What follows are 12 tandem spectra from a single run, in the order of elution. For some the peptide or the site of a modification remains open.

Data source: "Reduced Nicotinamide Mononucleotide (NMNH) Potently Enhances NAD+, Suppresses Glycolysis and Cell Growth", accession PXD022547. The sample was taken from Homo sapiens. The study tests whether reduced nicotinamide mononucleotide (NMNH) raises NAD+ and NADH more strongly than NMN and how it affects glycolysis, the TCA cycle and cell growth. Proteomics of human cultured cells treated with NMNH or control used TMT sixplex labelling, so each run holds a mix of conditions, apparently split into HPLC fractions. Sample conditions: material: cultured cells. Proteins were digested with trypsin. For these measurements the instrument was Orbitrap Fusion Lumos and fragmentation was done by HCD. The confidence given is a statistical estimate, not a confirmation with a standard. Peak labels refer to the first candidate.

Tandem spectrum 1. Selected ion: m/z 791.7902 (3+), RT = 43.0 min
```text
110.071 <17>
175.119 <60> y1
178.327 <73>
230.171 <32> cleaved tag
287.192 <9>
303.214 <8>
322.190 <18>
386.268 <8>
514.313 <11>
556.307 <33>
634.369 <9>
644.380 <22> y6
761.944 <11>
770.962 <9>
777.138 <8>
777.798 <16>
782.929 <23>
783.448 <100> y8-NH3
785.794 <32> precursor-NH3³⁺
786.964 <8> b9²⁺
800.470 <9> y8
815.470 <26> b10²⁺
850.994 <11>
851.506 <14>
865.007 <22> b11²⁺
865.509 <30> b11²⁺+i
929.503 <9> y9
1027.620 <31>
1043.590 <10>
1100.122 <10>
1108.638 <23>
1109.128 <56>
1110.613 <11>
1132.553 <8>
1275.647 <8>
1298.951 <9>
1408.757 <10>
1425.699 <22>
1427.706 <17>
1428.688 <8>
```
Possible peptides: {"(+229.16)-K(+229.16)IRLESEEEGVPSTAIR picked at isotope +1": "medium"}

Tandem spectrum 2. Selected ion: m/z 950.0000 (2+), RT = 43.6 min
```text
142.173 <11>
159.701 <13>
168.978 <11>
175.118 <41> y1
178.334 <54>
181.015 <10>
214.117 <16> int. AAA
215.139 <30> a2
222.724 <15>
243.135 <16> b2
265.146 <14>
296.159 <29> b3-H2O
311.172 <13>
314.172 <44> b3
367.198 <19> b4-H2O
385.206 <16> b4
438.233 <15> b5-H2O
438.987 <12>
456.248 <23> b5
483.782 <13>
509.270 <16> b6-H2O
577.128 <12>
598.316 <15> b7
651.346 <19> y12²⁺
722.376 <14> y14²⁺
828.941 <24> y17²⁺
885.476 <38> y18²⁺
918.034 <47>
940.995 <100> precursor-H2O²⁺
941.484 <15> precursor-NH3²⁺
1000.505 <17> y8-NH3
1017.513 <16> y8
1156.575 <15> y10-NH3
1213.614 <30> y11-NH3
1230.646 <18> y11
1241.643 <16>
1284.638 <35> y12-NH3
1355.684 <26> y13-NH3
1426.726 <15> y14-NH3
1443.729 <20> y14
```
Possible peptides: {"ELAAAAAAGGVSEEELVRR": "high"}
Mods: none; Calculated monoisotopic mass: 1897.9858 Da

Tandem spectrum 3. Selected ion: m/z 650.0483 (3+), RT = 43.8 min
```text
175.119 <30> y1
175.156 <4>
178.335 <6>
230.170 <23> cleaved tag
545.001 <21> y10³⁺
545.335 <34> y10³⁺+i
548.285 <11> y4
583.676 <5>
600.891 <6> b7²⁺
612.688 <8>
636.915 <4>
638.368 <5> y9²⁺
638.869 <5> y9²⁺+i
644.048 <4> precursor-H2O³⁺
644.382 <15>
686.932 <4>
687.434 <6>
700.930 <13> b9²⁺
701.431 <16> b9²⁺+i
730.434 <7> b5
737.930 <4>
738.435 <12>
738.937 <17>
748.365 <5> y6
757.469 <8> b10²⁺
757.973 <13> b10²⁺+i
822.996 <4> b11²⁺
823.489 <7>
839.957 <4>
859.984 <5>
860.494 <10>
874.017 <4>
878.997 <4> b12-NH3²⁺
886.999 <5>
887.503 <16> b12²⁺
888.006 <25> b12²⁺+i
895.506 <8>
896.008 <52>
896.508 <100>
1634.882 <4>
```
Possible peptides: {"LSDK(+229.16)GLK(+229.16)AELMER": "high"}
Mods: a TMT 6/10/11-plex tag on K4 and a TMT 6/10/11-plex tag on K7; Calculated monoisotopic mass: 1947.1229 Da

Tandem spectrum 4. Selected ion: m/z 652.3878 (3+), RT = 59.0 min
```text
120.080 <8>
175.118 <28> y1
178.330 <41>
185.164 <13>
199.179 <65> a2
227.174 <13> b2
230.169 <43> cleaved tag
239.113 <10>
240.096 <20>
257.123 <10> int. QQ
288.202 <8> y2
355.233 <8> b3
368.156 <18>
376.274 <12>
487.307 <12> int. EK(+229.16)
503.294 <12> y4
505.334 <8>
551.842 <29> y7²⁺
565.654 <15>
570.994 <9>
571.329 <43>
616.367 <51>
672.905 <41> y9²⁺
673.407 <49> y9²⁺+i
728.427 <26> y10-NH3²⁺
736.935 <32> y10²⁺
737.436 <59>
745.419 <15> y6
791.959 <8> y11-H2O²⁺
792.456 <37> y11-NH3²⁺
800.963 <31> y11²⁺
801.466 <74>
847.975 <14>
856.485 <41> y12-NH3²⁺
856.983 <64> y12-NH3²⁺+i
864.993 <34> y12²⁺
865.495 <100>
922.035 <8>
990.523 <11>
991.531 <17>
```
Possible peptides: {"LIQQQLEK(+229.16)ELNTLR": "high"}
Mods: a TMT 6/10/11-plex tag on K8; Calculated monoisotopic mass: 1954.1414 Da

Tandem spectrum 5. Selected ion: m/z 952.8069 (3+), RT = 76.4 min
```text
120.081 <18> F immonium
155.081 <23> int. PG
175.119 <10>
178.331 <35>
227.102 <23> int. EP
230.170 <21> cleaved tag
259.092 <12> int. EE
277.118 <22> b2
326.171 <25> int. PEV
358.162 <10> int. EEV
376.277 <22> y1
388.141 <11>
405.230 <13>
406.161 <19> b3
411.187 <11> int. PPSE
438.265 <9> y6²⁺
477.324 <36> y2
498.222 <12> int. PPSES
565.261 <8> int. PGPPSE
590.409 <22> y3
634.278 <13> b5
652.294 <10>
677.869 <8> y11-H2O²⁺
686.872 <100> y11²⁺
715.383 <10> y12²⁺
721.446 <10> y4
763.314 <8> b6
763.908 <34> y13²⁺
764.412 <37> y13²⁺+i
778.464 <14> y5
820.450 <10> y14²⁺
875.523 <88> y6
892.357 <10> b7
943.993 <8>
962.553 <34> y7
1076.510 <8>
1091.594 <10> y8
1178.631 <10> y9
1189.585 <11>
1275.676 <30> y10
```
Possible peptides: {"FEEVEEEPEVIPGPPSESPGMLTK(+229.16)": "high"}
Mods: a TMT 6/10/11-plex tag on K24; Calculated monoisotopic mass: 2855.3989 Da

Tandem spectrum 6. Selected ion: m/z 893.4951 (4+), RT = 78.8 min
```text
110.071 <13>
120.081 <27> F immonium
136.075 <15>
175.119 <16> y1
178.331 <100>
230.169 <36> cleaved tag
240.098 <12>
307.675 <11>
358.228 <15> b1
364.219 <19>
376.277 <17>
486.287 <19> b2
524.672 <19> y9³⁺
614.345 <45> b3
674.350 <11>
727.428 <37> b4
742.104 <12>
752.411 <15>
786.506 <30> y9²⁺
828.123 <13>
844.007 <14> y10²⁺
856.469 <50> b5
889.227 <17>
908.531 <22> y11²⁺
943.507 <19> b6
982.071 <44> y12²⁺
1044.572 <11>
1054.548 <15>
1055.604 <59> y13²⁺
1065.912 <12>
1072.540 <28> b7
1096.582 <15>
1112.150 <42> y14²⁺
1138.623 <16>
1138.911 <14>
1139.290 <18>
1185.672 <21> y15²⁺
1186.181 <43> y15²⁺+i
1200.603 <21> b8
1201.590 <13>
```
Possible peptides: {"(+229.16)-QQQLESEQFLFFEDQLK(+229.16)K(+229.16)QELAR picked at isotope +1": "high"}
Mods: a TMT 6/10/11-plex tag on the N-terminus, a TMT 6/10/11-plex tag on K17 and a TMT 6/10/11-plex tag on K18; Calculated monoisotopic mass: 3568.9498 Da

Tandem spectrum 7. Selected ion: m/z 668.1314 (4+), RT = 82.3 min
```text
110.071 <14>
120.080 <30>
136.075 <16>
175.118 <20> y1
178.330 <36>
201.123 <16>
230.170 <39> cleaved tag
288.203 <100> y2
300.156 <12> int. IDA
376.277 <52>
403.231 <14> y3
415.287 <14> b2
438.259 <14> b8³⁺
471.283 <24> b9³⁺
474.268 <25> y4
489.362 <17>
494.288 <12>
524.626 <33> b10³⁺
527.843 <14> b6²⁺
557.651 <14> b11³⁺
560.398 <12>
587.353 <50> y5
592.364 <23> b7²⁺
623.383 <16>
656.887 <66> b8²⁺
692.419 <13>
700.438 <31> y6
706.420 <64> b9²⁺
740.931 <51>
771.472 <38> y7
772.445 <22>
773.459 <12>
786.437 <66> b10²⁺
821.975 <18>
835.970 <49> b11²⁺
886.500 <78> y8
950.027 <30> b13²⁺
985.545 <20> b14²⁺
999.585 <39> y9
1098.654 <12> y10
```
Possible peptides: {"K(+229.16)GPGK(+229.16)QEEVC(+57.02)VIDALLADIR": "fairly high", "(+229.16)-KGPGK(+229.16)QEEVC(+57.02)VIDALLADIR": "very low"}
Mods: a TMT 6/10/11-plex tag on K1, a TMT 6/10/11-plex tag on K5 and carbamidomethylation on C10; Calculated monoisotopic mass: 2668.4988 Da

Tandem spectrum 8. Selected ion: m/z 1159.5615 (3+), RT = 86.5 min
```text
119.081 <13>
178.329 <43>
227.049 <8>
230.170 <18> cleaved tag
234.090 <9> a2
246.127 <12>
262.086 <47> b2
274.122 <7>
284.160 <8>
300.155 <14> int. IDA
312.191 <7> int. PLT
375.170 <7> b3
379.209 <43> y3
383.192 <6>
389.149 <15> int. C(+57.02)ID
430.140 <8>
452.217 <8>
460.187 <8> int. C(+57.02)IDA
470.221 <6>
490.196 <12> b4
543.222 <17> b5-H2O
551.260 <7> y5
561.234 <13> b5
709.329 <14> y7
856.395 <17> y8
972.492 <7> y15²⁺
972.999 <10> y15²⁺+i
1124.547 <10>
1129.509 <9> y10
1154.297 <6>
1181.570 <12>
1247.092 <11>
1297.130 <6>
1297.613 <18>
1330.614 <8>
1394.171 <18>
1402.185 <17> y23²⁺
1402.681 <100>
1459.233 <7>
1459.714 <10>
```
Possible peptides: {"TC(+57.02)IDALPLTMNSSEK(+229.16)QETVC(+57.02)IFGTGDFGR": "fairly high"}
Mods: carbamidomethylation on C2, a TMT 6/10/11-plex tag on K15 and carbamidomethylation on C20; Calculated monoisotopic mass: 3475.6625 Da

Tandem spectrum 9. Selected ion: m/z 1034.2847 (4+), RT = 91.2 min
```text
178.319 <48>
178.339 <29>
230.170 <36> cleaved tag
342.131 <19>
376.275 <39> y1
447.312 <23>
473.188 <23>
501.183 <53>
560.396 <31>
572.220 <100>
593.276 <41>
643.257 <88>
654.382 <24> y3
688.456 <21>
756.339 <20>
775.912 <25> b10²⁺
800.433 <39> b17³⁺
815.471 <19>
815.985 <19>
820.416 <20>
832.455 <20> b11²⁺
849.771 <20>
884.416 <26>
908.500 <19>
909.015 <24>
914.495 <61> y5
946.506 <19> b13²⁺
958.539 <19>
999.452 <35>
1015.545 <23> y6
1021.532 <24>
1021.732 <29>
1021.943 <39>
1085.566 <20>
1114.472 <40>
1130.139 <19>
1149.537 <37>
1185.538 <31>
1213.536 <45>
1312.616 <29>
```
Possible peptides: {"(+229.16)-K(+229.16)ASFEEASNQLIN(+0.98)HIEQFLDTNETPYFMK(+229.16) picked at isotope +1": "fairly high"}
Mods: a TMT 6/10/11-plex tag on the N-terminus, a TMT 6/10/11-plex tag on K1, deamidation on N13 and a TMT 6/10/11-plex tag on K29; Calculated monoisotopic mass: 4132.1072 Da

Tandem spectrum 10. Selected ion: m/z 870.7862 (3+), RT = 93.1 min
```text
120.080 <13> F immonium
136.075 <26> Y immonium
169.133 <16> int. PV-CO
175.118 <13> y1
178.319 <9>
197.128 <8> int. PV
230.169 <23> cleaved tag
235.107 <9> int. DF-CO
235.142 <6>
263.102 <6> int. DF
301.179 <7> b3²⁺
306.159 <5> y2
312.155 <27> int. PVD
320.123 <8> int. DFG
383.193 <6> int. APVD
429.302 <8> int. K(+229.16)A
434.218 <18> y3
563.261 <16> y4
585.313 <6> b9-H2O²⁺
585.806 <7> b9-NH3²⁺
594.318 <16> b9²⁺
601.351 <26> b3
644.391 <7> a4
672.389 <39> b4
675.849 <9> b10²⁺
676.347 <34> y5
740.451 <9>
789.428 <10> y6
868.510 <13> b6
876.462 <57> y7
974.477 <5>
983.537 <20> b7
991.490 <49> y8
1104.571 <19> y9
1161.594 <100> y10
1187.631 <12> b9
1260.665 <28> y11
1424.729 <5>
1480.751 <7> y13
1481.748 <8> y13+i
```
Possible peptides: {"NEK(+229.16)APVDFGYVGIDSILEQMR": "high"}
Mods: a TMT 6/10/11-plex tag on K3; Calculated monoisotopic mass: 2609.3362 Da

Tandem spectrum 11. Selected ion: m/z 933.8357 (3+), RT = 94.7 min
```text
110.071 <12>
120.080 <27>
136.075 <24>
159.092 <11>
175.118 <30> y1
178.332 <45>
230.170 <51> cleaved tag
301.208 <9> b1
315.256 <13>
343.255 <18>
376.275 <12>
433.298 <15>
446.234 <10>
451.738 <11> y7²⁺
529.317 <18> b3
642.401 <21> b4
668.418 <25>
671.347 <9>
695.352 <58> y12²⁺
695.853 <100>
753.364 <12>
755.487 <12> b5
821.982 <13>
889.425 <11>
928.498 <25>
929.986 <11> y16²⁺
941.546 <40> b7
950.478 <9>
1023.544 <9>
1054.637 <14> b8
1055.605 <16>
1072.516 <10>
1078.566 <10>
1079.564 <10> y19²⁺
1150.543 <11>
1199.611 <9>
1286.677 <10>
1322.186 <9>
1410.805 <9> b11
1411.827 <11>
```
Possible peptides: {"(+229.16)-AVEILADIIQN(+0.98)STLGEAEIERER": "fairly high"}
Mods: a TMT 6/10/11-plex tag on the N-terminus and deamidation on N11; Calculated monoisotopic mass: 2798.4865 Da

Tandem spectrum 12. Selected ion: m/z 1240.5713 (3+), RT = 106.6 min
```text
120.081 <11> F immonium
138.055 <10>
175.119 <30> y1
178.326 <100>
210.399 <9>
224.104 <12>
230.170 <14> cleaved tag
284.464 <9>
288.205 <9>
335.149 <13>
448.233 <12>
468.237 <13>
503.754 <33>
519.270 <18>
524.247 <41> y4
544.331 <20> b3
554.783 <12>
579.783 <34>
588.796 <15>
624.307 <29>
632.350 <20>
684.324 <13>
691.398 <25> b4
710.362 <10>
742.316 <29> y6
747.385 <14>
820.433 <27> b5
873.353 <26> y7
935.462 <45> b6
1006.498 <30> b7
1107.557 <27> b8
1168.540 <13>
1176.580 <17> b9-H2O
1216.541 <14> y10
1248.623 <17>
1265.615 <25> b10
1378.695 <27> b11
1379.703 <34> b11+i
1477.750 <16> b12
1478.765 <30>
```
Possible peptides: {"(+229.16)-SNLFEDATSALVTGQSYEN(+0.98)M(+15.99)VTEIMSMGYER": "low", "(+229.16)-SNLFEDATSALVTGQ(+0.98)SYENM(+15.99)VTEIMSMGYER": "very low", "(+229.16)-SNLFEDATSALVTGQSYENM(+15.99)VTEIMSMGYER picked at isotope +1": "very low"}